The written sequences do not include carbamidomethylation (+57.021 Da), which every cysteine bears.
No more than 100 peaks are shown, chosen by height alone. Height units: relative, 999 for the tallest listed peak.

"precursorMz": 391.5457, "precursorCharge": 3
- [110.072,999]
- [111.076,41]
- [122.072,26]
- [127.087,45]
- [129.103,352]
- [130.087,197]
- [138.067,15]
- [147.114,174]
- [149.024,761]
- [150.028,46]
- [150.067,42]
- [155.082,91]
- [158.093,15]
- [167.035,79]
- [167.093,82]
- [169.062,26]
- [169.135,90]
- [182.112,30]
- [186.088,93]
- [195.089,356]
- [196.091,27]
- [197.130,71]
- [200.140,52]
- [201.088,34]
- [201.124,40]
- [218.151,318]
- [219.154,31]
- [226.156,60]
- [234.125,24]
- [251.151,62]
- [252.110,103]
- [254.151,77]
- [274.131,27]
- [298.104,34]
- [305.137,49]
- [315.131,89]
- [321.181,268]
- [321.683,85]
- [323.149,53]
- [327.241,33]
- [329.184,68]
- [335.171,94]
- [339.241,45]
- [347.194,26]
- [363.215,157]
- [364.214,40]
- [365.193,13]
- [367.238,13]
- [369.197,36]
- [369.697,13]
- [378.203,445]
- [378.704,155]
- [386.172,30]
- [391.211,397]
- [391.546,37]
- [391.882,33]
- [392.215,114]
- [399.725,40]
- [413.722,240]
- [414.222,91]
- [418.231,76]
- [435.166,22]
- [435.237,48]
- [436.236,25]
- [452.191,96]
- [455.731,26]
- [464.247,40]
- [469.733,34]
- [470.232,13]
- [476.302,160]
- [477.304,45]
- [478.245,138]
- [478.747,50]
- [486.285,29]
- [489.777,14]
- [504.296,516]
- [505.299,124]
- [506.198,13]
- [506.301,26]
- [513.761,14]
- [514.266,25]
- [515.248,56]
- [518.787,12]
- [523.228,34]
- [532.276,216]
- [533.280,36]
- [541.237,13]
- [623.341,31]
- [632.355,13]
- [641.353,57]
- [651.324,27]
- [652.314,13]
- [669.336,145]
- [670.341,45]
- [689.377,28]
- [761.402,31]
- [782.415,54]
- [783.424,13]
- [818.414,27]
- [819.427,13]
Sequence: HGPVIHNAEAK 99%
Modified residues: none
Chemical formula: C51H81N17O15
Precursor mass error: +4.7 ppm
Intensity explained: 76%
Source protein: Endoribonuclease LACTB2 (LACTB2, Q53H82)
Organism: Homo sapiens
Measured neutral mass: 1171.615 Da
Stretches of unproven order: H1-G2, P3-V4
Peak annotations: [(147.11, "y1"), (218.15, "y2"), (347.19, "y3"), (418.23, "y4"), (532.28, "y5"), (669.34, "y6"), (335.17, "y6^2+"), (782.42, "y7"), (489.78, "y9^2+"), (195.09, "b2"), (504.30, "b5"), (641.35, "b6"), (321.18, "b6^2+"), (378.20, "b7^2+"), (413.72, "b8^2+"), (478.25, "b9^2+"), (513.76, "b10^2+"), (129.10, "y1-18"), (130.09, "y1-17"), (200.14, "y2-18"), (201.12, "y2-17"), (329.18, "y3-18"), (514.27, "y5-18"), (515.25, "y5-17"), (651.32, "y6-18"), (652.31, "y6-17"), (274.13, "b3-18"), (486.29, "b5-18"), (623.34, "b6-18"), (369.20, "b7-18^2+"), (469.73, "b9-17^2+"), (167.09, "a2"), (476.30, "a5"), (391.55, "precursor^3+"), (127.09, "internal GP-28"), (155.08, "internal GP"), (158.09, "internal NA-28"), (169.14, "internal PV-28"), (186.09, "internal NA"), (197.13, "internal PV"), (201.09, "internal AE"), (251.15, "internal IH"), (252.11, "internal HN"), (254.15, "internal GPV"), (315.13, "internal NAE"), (323.15, "internal HNA"), (365.19, "internal IHN"), (367.24, "internal GPVI"), (386.17, "internal NAEA"), (436.24, "internal IHNA"), (452.19, "internal HNAE"), (632.36, "internal PVIHNA"), (110.07, "imm H"), (111.08, "imm H isotope"), (196.09, "b2 isotope"), (219.15, "y2 isotope"), (321.68, "b6^2+ isotope"), (369.70, "b7-18^2+ isotope"), (378.70, "b7^2+ isotope"), (391.88, "precursor^3+ isotope"), (414.22, "b8^2+ isotope"), (470.23, "b9-17^2+ isotope"), (477.30, "a5 isotope"), (478.75, "b9^2+ isotope"), (505.30, "b5 isotope"), (506.30, "b5 2nd isotope"), (533.28, "y5 isotope"), (670.34, "y6 isotope"), (783.42, "y7 isotope")]

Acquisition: Sampled organism(s): Homo sapiens. The data were collected using HCD fragmentation.